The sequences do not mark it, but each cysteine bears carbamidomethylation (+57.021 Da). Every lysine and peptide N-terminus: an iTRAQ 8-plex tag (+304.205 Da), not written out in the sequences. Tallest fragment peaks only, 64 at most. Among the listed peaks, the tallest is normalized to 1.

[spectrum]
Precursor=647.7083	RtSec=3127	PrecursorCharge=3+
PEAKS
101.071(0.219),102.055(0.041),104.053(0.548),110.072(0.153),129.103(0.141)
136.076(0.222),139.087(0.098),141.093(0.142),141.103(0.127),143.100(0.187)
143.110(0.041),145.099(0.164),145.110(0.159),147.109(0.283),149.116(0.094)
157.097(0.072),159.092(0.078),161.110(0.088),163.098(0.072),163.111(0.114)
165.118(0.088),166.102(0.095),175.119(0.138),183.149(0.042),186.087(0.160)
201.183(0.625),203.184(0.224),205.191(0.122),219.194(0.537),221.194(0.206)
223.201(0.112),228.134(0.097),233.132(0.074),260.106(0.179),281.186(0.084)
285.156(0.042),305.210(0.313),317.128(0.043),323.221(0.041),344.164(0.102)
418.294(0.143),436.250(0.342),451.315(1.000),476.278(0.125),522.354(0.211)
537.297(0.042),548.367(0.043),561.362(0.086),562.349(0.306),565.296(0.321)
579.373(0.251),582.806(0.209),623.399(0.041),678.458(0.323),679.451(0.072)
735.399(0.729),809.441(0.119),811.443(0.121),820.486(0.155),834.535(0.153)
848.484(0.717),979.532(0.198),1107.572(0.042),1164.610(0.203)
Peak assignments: y1 451.315, y2 579.373, y3 678.458, y5 834.535, b1 436.250, b2 565.296, b4 735.399, b5 848.484, b6 979.532, b7 1107.572, b8 1164.610, y2-H2O 561.362, y2-NH3 562.349, a2 537.297, a5 820.486, internal GV-CO 129.103, internal GV 157.097, internal QG 186.087, internal VQ 228.134, internal MQ 260.106, internal QGV 285.156, internal MQG 317.128, immonium Q 101.071, immonium E 102.055, immonium M 104.053, whole tag 305.210
Candidate peptides:
1. MELGLMQGVVQK [99%]
Calculated monoisotopic mass: 1940.1048 Da; Error: -0.9 ppm; Explained intensity: 55%; Backbone bonds with an ion: 10 of 11; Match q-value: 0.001; From protein: Uncharacterized protein (PCOR1329_LOCUS20773, A0ABN9RL67)

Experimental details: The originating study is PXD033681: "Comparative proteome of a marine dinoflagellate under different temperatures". The biological source of the sample is Prorocentrum donghaiense. Trizol protein extraction, reduction/alkylation, trypsin digestion, C18 desalting, iTRAQ 8-plex labelling, high-pH reversed-phase fractionation, nano-LC-MS/MS on a Q Exactive. Conditions of this sample: material: cells; medium: K medium in filtered seawater (30 psu); itraq mix: 19, 22, 25 and 28 °C, two biological replicates each. Proteolysis was carried out with trypsin. Tandem mass spectra were obtained on Q Exactive by means of HCD fragmentation.